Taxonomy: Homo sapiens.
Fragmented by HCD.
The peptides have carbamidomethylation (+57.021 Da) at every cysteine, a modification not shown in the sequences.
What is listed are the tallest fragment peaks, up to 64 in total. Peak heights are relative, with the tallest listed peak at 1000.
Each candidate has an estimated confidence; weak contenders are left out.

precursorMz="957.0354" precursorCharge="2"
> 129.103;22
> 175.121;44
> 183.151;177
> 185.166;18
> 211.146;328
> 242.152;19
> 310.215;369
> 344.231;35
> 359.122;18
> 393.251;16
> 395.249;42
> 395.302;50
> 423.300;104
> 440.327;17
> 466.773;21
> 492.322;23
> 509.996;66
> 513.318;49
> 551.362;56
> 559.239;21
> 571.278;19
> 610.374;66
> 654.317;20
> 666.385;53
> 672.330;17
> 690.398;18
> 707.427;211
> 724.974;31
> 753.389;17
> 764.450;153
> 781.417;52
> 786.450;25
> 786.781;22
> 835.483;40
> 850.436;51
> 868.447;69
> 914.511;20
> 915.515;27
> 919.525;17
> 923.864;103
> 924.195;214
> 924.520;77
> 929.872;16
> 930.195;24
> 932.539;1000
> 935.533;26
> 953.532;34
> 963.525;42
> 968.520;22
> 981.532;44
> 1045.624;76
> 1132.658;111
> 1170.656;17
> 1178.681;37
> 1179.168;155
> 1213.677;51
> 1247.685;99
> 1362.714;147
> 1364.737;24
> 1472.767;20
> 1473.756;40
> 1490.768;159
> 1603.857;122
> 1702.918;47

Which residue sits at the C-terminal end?
Arginine [R].

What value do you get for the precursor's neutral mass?
M = (m/z − 1.00728) × 2 = 1912.056 Da.

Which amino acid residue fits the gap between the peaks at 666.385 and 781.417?
The match is aspartate (D): gap 115.032, residue mass 115.027.

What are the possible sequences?
PIVIQDDSLPAGPPPQIR
Chance of being right: 99%

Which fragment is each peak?
175.12	y1 +R
513.32	y4 +PQI
610.37	y5 +P
707.43	y6 +P
764.45	y7 +G
835.48	y8 +A
932.54	y9 +P
466.77	y9++
1045.62	y10 +L
1132.66	y11 +S
1247.69	y12 +D
1362.71	y13 +D
1490.77	y14 +Q
1603.86	y15 +I
1702.92	y16 +V
211.15	b2 +PI
310.22	b3 +V
423.30	b4 +I
551.36	b5 +Q
666.39	b6 +D
781.42	b7 +D
868.45	b8 +S
981.53	b9 +L
690.40	y6-NH3
915.52	y9-NH3
1472.77	y14-H2O
1473.76	y14-NH3
850.44	b8-H2O
963.53	b9-H2O
183.15	a2
395.30	a4
242.15	internal IQ
359.12	internal QDD

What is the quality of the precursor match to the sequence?
Taking 957.0282 as the calculated m/z, the error equals +7.5 ppm.